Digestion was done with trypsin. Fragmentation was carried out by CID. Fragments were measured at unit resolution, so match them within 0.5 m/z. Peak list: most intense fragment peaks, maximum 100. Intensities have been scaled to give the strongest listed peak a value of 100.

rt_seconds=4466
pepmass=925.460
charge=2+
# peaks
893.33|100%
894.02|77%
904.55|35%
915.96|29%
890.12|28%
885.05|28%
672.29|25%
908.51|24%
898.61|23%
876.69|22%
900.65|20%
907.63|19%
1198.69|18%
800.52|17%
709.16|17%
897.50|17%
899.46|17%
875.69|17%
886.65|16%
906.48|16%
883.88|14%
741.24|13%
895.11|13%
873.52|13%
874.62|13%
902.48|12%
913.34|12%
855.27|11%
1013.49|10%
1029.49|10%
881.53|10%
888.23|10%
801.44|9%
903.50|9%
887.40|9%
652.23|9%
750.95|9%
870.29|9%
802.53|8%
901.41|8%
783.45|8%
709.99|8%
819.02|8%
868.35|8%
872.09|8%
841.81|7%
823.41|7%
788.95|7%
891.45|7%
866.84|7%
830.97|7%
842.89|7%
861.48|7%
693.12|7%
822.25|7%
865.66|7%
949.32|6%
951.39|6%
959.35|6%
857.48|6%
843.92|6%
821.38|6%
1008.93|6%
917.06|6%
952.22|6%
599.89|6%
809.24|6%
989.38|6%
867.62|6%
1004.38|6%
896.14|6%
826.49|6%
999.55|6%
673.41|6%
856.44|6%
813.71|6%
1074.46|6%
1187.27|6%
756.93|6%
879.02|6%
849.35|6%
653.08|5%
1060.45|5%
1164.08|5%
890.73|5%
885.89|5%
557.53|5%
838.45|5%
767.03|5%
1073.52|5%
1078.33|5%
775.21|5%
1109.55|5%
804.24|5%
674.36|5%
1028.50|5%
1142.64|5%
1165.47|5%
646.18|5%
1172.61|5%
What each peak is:
* 672.29 = y6
* 800.52 = y7
* 899.46 = y8
* 1028.50 = y9
* 1198.69 = y11
* 652.23 = b4
* 709.16 = b5
* 822.25 = b6
* 951.39 = b7
* 804.24 = b6-H2O
* 673.41 = y6+i
* 709.99 = b5+i
* 801.44 = y7+i
Proposed peptide: [Acetyl]-M[Oxidation]EFWGLEVKPNQSVK
Assignment confidence: almost certain, 99%
Chemical formula: C84H128N20O25S; Calculated monoisotopic mass: 1848.9080 Da; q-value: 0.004